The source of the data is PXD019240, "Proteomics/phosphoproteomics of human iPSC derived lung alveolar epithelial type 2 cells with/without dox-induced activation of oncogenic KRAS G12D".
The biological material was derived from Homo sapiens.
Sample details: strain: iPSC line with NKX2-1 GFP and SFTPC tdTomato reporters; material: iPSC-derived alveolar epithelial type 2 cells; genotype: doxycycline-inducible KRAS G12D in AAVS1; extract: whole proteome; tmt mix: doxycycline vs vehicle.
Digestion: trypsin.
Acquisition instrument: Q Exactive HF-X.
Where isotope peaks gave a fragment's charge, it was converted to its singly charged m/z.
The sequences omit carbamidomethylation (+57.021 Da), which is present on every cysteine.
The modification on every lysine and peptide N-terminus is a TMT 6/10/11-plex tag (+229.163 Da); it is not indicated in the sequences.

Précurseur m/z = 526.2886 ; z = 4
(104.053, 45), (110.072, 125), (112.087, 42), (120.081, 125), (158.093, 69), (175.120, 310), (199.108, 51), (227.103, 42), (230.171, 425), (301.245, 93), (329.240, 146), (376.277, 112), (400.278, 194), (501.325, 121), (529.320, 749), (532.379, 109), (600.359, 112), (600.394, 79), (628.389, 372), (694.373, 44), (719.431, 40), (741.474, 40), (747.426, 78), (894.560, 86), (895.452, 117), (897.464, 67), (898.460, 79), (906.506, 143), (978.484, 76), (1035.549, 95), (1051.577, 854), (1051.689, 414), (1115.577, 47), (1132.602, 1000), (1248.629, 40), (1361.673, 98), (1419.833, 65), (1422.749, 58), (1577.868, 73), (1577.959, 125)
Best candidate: VAEVLNDPENMEKR (prob. 99%)
Mods: only the fixed ones; Formula: C84[13C]8H154N22[15N]2O29S; Calculated monoisotopic mass: 2101.1243 Da; Mass error: +0.5 ppm; Share of listed intensity explained: 74%; Backbone bonds with an ion: 10 of 13; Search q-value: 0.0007; Observed mass: 2101.125 Da; Residues whose order the peaks leave open: N6-D7, N10-E12
Peak annotations: 1132.602 = y7; 1051.577 = precursor²⁺; 529.320 = b3; 230.171 = cleaved tag; 628.389 = b4; 175.120 = y1; 400.278 = b2; 329.240 = b1; 906.506 = y5; 501.325 = a3; 532.379 = y2; 1361.673 = y9; 1035.549 = y6; 301.245 = a1; 600.394 = a4; 158.093 = y1-NH3; 199.108 = internal-PE-CO; 1115.577 = y7-NH3; 104.053 = imm(M); 112.087 = imm(R-NH3); 227.103 = internal-PE; 741.474 = b5